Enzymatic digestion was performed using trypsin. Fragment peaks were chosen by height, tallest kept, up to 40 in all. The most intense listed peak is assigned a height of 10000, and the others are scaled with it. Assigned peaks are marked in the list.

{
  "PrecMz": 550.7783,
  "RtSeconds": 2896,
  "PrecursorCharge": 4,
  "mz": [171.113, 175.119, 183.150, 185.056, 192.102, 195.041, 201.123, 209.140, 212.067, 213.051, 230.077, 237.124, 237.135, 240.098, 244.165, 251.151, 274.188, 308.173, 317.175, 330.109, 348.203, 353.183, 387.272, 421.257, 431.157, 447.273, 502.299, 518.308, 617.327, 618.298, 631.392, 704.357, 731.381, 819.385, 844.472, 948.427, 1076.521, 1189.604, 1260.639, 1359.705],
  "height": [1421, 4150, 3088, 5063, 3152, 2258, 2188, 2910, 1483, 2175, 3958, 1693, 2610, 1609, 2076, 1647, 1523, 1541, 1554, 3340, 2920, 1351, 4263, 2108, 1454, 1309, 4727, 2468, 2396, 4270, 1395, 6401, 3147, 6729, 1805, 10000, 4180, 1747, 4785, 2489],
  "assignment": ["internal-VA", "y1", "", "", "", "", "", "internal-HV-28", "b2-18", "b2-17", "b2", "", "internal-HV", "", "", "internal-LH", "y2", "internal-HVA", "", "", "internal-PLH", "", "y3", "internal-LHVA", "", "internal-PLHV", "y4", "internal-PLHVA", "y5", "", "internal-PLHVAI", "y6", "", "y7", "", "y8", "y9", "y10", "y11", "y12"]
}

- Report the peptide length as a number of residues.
  19 amino acid residues.

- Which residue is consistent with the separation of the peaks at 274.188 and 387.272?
  Observed 113.084, residue mass 113.084, matched to leucine or isoleucine (L/I).

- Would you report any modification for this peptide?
  Nope.

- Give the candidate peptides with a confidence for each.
  1) DNYTPLHVAIKEDSDDIVR | very high

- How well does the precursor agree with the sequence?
  From the calculated m/z, 550.7775, an error of +1.5 ppm follows.

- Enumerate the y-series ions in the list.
  y1, y2, y3, y4, y5, y6, y7, y8, y9, y10, y11 and y12.